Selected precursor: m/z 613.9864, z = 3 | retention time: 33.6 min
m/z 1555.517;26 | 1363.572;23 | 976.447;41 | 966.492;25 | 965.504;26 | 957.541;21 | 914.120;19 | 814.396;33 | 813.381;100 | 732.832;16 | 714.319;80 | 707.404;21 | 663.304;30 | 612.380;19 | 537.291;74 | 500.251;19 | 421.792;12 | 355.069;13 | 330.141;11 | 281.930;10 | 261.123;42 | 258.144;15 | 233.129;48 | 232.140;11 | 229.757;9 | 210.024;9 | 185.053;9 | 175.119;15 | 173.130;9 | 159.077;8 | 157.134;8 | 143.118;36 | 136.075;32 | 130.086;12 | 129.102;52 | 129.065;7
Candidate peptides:
1) [+57.0215]-LSNQYVINSGAVPHQR (prob. 0.35)
2) another sequence or form (prob. 0.65)
Fragment assignments:
136.075	Imm-Y
143.118	a1
175.119	y1
258.144	b2
330.141	internal SNQ
500.251	b4
537.291	y4
663.304	b5
707.404	y6
965.504	y9

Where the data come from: Organism of origin: Candida albicans. The sample: strain: T0; genotype: wild type; material: cells; medium: YPD; time: exponential phase (OD 1.0-1.5). The peptides result from digestion with trypsin. The mass spectrometer was Q Exactive.